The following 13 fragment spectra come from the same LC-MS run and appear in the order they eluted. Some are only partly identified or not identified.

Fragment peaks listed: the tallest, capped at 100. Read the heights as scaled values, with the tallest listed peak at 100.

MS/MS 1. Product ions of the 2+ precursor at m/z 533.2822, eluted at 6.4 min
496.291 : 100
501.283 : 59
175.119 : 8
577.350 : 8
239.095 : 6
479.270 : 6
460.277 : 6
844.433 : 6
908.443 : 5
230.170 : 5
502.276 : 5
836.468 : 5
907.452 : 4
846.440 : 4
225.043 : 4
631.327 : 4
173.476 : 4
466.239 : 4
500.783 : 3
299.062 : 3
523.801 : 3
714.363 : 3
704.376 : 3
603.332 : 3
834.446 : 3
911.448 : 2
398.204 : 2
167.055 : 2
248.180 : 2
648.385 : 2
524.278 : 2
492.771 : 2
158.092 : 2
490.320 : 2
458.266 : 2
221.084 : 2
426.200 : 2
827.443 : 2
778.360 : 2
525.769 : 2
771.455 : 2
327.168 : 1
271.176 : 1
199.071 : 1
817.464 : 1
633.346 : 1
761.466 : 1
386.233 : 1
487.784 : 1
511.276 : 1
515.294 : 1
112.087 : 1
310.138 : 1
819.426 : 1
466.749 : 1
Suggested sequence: [TMT6plex]-TGNEM[Oxidation]LR
Certainty: 90%
Other contenders: none close
Mods: a TMT 6/10/11-plex tag on the N-terminus and oxidation on M5
Fragment annotation:
112.087	imm(R-NH3)
158.092	y1-NH3
175.119	y1
230.170	intact tag
271.176	y2-NH3
501.283	prec-CH4SO++
502.276	b3
524.278	prec-H2O++
603.332	a4
631.327	b4
714.363	b5-CH4SO
778.360	b5
827.443	b6-CH4SO

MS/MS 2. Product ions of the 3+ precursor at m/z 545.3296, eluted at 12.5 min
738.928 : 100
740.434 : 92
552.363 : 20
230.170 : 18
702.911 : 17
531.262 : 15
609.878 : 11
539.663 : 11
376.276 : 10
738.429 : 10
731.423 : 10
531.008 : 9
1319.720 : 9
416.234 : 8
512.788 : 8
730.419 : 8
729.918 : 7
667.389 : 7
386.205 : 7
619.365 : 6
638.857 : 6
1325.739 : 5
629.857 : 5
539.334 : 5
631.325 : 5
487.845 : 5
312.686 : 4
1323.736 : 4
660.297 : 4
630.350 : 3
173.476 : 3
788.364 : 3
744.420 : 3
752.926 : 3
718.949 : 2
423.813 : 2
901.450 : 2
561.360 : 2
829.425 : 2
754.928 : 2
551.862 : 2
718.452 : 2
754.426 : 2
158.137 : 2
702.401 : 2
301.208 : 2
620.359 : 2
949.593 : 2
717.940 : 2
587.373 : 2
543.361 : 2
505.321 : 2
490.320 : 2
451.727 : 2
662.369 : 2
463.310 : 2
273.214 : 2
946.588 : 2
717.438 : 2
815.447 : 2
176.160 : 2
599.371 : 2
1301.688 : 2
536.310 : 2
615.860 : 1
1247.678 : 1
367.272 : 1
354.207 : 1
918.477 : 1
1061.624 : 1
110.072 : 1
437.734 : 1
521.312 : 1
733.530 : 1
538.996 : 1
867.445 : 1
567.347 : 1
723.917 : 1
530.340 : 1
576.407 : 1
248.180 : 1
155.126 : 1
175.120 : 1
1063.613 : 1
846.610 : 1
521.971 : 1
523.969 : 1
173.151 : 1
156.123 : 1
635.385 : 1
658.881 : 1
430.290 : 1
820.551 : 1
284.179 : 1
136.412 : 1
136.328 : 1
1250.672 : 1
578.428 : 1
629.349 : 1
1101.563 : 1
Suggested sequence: [TMT6plex]-ADDEQLK[TMT6plex]K[TMT6plex]
Certainty: 99%
Other contenders: none close
Mods: a TMT 6/10/11-plex tag on the N-terminus, a TMT 6/10/11-plex tag on K7 and a TMT 6/10/11-plex tag on K8
Fragment annotation:
230.170	intact tag
273.214	a1
301.208	b1
367.272	y2++
376.276	y1
416.234	b2
423.813	y3++
487.845	y4++
531.262	b3
543.361	y5-H2O++
552.363	y5++
609.878	y6++
629.857	b7++
658.881	y7-NH3++
667.389	y7++
733.530	y2
788.364	b5
901.450	b6

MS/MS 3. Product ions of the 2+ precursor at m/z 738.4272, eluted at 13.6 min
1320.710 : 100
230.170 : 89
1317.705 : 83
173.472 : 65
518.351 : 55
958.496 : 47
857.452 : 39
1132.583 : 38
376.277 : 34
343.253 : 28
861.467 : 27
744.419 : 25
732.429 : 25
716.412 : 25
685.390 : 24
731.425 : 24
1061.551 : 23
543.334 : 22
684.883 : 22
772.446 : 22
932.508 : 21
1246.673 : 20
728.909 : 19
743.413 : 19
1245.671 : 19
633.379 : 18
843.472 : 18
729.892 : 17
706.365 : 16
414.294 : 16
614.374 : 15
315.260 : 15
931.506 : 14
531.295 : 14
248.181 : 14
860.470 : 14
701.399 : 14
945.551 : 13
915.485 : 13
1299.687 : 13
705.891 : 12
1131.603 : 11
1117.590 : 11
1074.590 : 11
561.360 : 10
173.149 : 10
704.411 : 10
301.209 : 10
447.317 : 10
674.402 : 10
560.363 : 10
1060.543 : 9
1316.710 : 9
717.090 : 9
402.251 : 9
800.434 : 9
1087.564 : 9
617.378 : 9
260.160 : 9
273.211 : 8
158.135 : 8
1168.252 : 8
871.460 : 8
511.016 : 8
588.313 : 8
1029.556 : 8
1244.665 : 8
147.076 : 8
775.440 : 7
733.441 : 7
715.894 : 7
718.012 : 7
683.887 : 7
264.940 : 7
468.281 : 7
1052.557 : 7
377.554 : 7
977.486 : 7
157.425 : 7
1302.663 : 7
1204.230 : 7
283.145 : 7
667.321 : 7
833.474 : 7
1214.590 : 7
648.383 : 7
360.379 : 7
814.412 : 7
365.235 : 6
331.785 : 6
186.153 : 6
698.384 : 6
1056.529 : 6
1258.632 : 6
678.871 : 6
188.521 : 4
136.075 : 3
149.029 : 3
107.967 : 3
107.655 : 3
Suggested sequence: [TMT6plex]-AETAVAADAAK[TMT6plex]
Certainty: 60%
Other contenders: [TMT6plex]-AETAVAAADAK[TMT6plex] (15%); something else (25%)
Fragment annotation under the best match:
230.170	intact tag
273.211	a1
301.209	b1
376.277	y1
402.251	a2
447.317	y2
518.351	y3
531.295	b3
633.379	y4
701.399	b5
704.411	y5
772.446	b6
775.440	y6
843.472	b7
945.551	y8
958.496	b8
1029.556	b9

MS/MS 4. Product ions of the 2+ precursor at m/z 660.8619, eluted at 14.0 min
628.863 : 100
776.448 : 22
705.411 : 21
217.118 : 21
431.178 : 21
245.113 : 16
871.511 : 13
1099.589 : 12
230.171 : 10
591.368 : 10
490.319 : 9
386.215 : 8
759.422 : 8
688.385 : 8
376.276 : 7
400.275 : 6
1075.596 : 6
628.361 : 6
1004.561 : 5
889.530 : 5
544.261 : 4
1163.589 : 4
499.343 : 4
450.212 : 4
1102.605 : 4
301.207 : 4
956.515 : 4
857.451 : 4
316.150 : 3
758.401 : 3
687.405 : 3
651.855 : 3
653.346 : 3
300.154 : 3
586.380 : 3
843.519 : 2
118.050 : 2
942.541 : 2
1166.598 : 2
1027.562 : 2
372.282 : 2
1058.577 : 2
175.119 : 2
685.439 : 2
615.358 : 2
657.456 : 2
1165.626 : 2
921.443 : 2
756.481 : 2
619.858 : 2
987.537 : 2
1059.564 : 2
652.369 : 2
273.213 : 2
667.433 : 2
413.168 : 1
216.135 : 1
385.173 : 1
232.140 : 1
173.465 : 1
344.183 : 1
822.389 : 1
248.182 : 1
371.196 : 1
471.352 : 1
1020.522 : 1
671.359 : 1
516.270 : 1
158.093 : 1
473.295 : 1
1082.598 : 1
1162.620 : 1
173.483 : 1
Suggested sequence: [TMT6plex]-AVVSVADAM[Oxidation]GR
Certainty: 90%
Other contenders: none close
Mods: a TMT 6/10/11-plex tag on the N-terminus and oxidation on M9
Fragment annotation:
158.093	y1-NH3
175.119	y1
230.171	intact tag
232.140	y2
273.213	a1
301.207	b1
372.282	a2
386.215	y4-CH4SO
400.275	b2
450.212	y4
471.352	a3
499.343	b3
586.380	b4
628.863	prec-CH4SO++
651.855	prec-H2O++
667.433	b5-H2O
685.439	b5
756.481	b6
843.519	a7
857.451	y9-CH4SO
871.511	b7
921.443	y9
942.541	b8
956.515	y10-CH4SO
1020.522	y10
1082.598	b10-CH4SO

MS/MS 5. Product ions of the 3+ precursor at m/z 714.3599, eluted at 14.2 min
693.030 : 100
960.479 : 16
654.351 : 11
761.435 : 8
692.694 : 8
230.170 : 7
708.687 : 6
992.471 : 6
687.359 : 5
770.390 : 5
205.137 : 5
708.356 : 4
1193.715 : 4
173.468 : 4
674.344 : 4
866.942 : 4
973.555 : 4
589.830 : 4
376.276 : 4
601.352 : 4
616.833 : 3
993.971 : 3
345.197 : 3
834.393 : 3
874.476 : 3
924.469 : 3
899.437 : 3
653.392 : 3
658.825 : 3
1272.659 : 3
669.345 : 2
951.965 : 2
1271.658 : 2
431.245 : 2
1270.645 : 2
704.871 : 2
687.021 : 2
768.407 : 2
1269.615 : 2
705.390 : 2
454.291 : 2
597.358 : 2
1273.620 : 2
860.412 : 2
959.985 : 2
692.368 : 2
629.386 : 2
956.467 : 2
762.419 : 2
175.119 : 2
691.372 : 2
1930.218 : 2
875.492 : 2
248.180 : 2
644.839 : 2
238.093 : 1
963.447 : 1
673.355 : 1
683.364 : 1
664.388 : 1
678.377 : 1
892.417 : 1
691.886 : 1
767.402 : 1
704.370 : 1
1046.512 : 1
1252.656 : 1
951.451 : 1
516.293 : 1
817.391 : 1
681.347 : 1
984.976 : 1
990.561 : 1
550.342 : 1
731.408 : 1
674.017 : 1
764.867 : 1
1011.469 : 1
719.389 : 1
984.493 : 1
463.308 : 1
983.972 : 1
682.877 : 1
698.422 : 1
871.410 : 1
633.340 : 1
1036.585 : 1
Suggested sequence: [TMT6plex]-DNM[Oxidation]IDEFNRPNSSK[TMT6plex]
Certainty: 99%
Other contenders: none close
Mods: a TMT 6/10/11-plex tag on the N-terminus, oxidation on M3 and a TMT 6/10/11-plex tag on K14
Fragment annotation:
230.170	intact tag
345.197	b1
376.276	y1
431.245	a2
463.308	y2
516.293	y7++
550.342	y3
589.830	y8++
654.351	y9++
664.388	y4
693.030	prec-CH4SO+++
708.356	prec-H2O+++
708.687	prec-NH3+++
761.435	y5
768.407	y11++
770.390	b5-CH4SO
834.393	b5
899.437	b6-CH4SO
963.447	b6

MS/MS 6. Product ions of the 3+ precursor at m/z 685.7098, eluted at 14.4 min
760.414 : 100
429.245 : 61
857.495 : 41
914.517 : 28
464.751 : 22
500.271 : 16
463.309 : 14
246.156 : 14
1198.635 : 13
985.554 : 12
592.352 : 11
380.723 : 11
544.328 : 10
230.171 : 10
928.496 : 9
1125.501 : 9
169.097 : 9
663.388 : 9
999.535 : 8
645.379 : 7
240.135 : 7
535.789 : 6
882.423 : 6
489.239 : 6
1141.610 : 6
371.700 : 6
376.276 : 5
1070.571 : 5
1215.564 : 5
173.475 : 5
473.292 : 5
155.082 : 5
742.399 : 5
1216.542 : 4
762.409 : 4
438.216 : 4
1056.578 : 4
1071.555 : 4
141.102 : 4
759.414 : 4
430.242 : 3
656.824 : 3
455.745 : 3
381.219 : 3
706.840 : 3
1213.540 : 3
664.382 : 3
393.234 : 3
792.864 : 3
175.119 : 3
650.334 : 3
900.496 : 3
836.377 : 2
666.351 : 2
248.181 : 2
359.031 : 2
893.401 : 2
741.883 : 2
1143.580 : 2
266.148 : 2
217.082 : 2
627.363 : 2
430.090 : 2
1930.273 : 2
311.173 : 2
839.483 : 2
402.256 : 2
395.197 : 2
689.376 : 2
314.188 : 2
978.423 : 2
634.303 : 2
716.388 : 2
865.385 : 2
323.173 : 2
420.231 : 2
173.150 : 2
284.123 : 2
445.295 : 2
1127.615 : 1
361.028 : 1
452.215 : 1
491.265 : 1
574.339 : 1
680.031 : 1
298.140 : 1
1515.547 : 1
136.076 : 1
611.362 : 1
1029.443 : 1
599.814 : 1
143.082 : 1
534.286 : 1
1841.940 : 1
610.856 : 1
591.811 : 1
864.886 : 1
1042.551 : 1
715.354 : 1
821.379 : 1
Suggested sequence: [TMT6plex]-TAAATDPAAAAGPPAESK[TMT6plex]
Certainty: 99%
Other contenders: none close
Mods: a TMT 6/10/11-plex tag on the N-terminus and a TMT 6/10/11-plex tag on K18
Fragment annotation:
141.102	int(PA-CO)
143.082	int(AA)
155.082	int(GP)
169.097	int(PA)
217.082	int(TD)
230.171	intact tag
240.135	int(PAA)
266.148	int(PPA)
284.123	int(DPA)
298.140	int(PAE)
311.173	int(PAAA)
323.173	int(AGPP)
376.276	y1
380.723	y5++
395.197	int(PPAE)
402.256	b2
445.295	a3
463.309	y2
473.292	b3
544.328	b4
574.339	y3-H2O
592.352	y3
627.363	b5-H2O
645.379	b5
663.388	y4
680.031	prec-NH3+++
742.399	b6-H2O
839.483	y6-H2O
857.495	y6
900.496	a8
914.517	y7
928.496	b8
985.554	y8
999.535	b9
1070.571	b10
1141.610	b11
1198.635	b12

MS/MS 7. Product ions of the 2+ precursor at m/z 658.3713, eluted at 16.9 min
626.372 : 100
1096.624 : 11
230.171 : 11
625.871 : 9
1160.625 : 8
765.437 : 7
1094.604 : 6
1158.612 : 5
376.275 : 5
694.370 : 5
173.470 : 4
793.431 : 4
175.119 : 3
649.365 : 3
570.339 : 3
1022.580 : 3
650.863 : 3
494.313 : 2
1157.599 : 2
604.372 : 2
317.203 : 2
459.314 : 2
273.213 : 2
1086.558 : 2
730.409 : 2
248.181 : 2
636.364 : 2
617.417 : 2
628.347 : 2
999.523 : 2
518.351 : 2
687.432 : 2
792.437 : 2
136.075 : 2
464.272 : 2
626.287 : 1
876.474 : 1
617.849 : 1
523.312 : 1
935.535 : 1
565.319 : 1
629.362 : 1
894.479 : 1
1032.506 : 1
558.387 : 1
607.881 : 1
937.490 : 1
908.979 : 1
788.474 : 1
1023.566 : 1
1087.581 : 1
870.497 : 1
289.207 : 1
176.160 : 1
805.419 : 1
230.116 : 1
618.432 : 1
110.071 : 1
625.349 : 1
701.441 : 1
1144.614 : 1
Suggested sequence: [TMT6plex]-SFTEVM[Oxidation]K[TMT6plex]
Certainty: 90%
Other contenders: none close
Mods: a TMT 6/10/11-plex tag on the N-terminus, oxidation on M6 and a TMT 6/10/11-plex tag on K7
Fragment annotation:
230.171	intact tag
289.207	a1
317.203	b1
376.275	y1
459.314	y2-CH4SO
464.272	b2
523.312	y2
565.319	b3
604.372	y3-H2O
626.372	prec-CH4SO++
649.365	prec-H2O++
765.437	a5
788.474	y5-CH4SO
793.431	b5
935.535	y6-CH4SO

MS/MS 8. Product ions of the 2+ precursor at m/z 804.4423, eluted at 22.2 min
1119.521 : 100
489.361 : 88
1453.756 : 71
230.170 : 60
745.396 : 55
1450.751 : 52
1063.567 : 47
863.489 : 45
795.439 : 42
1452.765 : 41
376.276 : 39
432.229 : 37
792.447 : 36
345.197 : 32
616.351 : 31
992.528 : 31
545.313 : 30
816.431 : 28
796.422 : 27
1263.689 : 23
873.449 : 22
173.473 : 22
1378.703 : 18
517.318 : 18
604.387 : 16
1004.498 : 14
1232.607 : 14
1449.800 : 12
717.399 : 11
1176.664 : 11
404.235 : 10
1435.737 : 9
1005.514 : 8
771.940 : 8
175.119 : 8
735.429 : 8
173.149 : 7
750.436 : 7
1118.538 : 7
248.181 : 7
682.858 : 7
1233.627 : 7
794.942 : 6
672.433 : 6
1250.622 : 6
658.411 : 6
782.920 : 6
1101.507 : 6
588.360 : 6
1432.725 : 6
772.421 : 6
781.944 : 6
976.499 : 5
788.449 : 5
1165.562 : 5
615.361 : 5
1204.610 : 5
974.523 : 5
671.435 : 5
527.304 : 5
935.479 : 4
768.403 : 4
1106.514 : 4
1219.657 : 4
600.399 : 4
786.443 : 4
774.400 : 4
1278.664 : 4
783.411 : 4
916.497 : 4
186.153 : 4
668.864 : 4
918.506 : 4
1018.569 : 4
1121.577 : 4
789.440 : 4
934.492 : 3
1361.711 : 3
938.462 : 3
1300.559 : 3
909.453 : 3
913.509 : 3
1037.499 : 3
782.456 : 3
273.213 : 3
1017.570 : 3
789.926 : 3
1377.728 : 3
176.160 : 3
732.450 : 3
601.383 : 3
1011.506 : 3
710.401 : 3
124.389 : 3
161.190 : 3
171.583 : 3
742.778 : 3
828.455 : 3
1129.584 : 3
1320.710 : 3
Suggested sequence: [TMT6plex]-DSIAEAGMDIK[TMT6plex]
Certainty: 99%
Other contenders: none close
Mods: a TMT 6/10/11-plex tag on the N-terminus and a TMT 6/10/11-plex tag on K11
Fragment annotation:
230.170	intact tag
345.197	b1
376.276	y1
404.235	a2
432.229	b2
489.361	y2
517.318	a3
527.304	b3-H2O
545.313	b3
588.360	a4
604.387	y3
616.351	b4
717.399	a5
735.429	y4
745.396	b5
792.447	y5
795.439	prec-H2O++
816.431	b6
863.489	y6
873.449	b7
974.523	y7-H2O
976.499	a8
992.528	y7
1004.498	b8
1063.567	y8
1101.507	b9-H2O
1119.521	b9
1204.610	a10
1232.607	b10
1263.689	y10

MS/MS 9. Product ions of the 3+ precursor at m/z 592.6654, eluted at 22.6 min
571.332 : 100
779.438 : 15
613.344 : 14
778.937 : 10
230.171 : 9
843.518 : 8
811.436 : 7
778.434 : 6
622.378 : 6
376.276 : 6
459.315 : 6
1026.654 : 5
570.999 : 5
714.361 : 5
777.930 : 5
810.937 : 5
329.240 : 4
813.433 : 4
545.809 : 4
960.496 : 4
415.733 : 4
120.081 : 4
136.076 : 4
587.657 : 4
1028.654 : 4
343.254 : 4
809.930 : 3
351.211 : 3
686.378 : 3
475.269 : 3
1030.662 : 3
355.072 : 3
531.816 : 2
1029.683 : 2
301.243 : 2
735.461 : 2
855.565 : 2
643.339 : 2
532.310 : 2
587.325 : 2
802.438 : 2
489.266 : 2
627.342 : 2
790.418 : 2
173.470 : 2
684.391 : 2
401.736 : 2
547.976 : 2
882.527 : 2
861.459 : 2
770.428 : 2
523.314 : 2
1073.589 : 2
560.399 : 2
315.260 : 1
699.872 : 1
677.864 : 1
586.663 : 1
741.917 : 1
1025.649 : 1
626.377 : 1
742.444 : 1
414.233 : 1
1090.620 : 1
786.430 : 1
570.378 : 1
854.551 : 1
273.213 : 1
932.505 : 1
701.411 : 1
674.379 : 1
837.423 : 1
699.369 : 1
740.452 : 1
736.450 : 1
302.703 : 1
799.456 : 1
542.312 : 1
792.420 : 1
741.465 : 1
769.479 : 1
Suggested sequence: [TMT6plex]-SLRDEFLYM[Oxidation]K[TMT6plex]
Certainty: 90%
Other contenders: none close
Mods: a TMT 6/10/11-plex tag on the N-terminus, oxidation on M9 and a TMT 6/10/11-plex tag on K10
Fragment annotation:
120.081	imm(F)
136.076	imm(Y)
230.171	intact tag
351.211	b4++
376.276	y1
415.733	b5++
459.315	y2-CH4SO
489.266	b6++
523.314	y2
545.809	b7++
571.332	prec-CH4SO+++
586.663	prec-H2O+++
622.378	y3-CH4SO
627.342	b8++
684.391	b4-NH3
686.378	y3
701.411	b4
735.461	y4-CH4SO
799.456	y4
813.433	b5-NH3
882.527	y5-CH4SO
960.496	b6-NH3
1073.589	b7-NH3
1090.620	b7

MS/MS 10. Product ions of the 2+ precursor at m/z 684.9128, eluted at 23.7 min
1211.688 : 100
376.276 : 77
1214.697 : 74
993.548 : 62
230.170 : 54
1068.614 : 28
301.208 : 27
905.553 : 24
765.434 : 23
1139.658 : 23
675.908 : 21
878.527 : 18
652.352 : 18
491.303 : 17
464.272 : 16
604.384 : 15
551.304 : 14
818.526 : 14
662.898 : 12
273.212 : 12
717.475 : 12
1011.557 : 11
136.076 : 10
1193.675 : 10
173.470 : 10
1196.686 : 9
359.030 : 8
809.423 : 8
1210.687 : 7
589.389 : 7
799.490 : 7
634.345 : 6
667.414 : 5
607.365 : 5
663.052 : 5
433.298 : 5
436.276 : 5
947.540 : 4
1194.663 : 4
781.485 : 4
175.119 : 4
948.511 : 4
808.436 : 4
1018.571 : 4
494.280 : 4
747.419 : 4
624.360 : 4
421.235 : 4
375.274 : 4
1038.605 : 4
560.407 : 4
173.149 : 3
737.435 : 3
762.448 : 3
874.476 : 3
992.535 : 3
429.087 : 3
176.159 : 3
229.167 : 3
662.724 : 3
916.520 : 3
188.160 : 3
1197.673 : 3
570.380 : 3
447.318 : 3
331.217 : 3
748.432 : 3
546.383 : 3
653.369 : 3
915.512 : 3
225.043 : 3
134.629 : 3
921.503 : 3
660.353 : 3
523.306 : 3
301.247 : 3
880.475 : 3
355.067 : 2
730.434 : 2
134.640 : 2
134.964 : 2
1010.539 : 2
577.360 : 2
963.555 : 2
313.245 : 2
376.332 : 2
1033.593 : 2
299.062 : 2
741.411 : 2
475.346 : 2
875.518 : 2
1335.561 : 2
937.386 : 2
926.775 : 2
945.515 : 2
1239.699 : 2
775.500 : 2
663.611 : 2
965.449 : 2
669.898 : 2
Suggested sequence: [TMT6plex]-AYSTLLDK[TMT6plex]
Certainty: 99%
Other contenders: none close
Mods: a TMT 6/10/11-plex tag on the N-terminus and a TMT 6/10/11-plex tag on K8
Fragment annotation:
136.076	imm(Y)
230.170	intact tag
273.212	a1
301.208	b1
376.276	y1
436.276	a2
464.272	b2
491.303	y2
523.306	a3
551.304	b3
604.384	y3
624.360	a4
634.345	b4-H2O
652.352	b4
675.908	prec-H2O++
717.475	y4
747.419	b5-H2O
765.434	b5
818.526	y5
878.527	b6
905.553	y6
993.548	b7
1068.614	y7

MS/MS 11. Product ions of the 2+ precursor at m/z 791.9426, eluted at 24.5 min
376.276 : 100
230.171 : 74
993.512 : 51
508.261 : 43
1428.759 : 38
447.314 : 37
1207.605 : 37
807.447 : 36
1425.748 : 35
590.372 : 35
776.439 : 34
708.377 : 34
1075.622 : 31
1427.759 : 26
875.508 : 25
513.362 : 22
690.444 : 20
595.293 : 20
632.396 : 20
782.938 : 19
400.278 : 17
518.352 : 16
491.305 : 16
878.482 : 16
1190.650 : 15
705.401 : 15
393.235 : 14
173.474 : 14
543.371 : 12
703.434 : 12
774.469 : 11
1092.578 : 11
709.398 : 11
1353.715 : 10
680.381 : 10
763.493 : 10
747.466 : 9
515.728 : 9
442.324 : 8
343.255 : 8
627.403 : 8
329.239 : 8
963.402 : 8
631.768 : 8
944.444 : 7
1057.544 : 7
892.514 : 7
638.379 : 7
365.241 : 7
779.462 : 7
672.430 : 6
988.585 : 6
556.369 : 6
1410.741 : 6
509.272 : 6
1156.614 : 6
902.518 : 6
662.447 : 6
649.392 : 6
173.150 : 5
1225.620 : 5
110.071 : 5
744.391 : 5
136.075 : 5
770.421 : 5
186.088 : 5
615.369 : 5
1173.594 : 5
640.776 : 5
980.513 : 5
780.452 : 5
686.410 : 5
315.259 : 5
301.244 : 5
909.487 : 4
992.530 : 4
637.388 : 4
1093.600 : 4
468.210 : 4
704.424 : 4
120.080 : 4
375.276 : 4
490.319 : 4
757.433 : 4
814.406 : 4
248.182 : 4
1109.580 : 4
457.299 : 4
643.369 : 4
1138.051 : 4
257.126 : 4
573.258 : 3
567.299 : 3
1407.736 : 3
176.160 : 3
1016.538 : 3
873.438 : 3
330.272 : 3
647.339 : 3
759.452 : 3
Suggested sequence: [TMT6plex]-YDSLVADVDK[TMT6plex]
Certainty: 99%
Other contenders: none close
Mods: a TMT 6/10/11-plex tag on the N-terminus and a TMT 6/10/11-plex tag on K10
Fragment annotation:
136.075	imm(Y)
230.171	intact tag
365.241	a1
376.276	y1
393.235	b1
491.305	y2
508.261	b2
567.299	a3
590.372	y3
595.293	b3
680.381	a4
705.401	y4
708.377	b4
776.439	y5
782.938	prec-H2O++
807.447	b5
875.508	y6
878.482	b6
988.585	y7
993.512	b7
1075.622	y8
1092.578	b8
1190.650	y9
1207.605	b9

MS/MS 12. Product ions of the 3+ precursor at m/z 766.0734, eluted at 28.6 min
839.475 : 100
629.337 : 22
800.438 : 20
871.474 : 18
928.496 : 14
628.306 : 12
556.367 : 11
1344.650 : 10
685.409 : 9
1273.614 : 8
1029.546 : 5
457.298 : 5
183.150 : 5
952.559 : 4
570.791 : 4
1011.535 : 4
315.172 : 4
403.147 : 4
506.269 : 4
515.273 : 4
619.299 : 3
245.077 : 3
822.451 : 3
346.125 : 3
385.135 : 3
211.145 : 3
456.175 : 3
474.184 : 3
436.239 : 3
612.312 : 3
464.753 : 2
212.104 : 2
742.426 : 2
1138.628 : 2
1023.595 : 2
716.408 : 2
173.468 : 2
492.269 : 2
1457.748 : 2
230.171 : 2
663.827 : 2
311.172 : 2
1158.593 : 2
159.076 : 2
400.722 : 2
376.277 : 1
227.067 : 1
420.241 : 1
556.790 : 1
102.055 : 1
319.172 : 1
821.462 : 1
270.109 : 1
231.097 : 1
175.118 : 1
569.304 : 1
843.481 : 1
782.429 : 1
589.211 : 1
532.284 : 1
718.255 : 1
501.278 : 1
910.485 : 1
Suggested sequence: [TMT6plex]-NLVEDAGTEDAIPLPNVSGR
Certainty: 99%
Other contenders: none close
Mods: a TMT 6/10/11-plex tag on the N-terminus
Fragment annotation:
102.055	imm(E)
159.076	int(GT)
175.118	y1
183.150	int(IP-CO)
211.145	int(IP)
212.104	int(PN)
227.067	int(ED-H2O)
230.171	intact tag
231.097	int(TE)
245.077	int(ED)
311.172	int(PNV)
315.172	y6++
319.172	y3
346.125	int(TED)
403.147	int(GTED)
420.241	y8++
457.298	b2
532.284	y5
556.367	b3
612.312	y6-NH3
629.337	y6
685.409	b4
742.426	y7
782.429	b5-H2O
800.438	b5
821.462	y8-H2O
822.451	y8-NH3
839.475	y8
843.481	a6
871.474	b6
910.485	b7-H2O
928.496	b7
952.559	y9
1011.535	b8-H2O
1023.595	y10
1029.546	b8
1138.628	y11
1158.593	b9
1273.614	b10
1344.650	b11

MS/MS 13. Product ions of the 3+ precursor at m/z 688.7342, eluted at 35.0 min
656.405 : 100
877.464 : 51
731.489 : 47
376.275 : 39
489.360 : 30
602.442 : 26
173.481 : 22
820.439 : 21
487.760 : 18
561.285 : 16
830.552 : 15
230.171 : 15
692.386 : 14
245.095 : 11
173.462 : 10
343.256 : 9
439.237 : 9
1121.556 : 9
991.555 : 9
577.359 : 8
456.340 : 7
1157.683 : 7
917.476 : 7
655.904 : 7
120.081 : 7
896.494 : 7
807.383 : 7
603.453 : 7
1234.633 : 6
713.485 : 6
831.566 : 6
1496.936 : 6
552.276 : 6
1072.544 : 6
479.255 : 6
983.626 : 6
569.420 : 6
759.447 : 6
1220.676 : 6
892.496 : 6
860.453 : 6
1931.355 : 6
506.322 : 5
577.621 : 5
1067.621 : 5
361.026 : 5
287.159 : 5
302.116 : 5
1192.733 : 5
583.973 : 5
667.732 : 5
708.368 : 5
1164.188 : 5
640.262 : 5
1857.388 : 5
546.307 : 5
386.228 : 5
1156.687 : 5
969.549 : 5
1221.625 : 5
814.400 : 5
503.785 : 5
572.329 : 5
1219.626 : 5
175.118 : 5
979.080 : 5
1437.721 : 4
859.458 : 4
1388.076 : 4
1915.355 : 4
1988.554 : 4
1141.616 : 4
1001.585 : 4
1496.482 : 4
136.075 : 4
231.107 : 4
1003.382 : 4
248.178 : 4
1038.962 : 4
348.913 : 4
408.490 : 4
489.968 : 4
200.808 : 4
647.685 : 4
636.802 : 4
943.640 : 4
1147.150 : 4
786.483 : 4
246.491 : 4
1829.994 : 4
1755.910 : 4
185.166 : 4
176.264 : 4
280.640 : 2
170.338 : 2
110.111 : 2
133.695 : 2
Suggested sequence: [TMT6plex]-LYADQGPM[Oxidation]LVELLK[TMT6plex]
Certainty: 99%
Other contenders: none close
Mods: a TMT 6/10/11-plex tag on the N-terminus, oxidation on M8 and a TMT 6/10/11-plex tag on K14
Fragment annotation:
136.075	imm(Y)
230.171	intact tag
302.116	int(GPM[Oxidation])
343.256	b1
376.275	y1
489.360	y2
506.322	b2
577.359	b3
602.442	y3
692.386	b4
713.485	y4-H2O
731.489	y4
820.439	b5
830.552	y5
859.458	b6-H2O
877.464	b6
943.640	y6
1121.556	b8
1234.633	b9

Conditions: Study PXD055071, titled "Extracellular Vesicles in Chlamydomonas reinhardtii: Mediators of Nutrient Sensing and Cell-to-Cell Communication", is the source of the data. Source organism: Chlamydomonas reinhardtii. Cells grown in TAP or nitrogen-free TAP under continuous light at 25 °C; extracellular vesicles isolated from culture medium and proteins analysed by LC-MS/MS on an Orbitrap Fusion. Sample conditions: material: extracellular vesicles from culture medium. The enzyme used for digestion was trypsin. Spectra were recorded on Orbitrap Fusion using HCD fragmentation.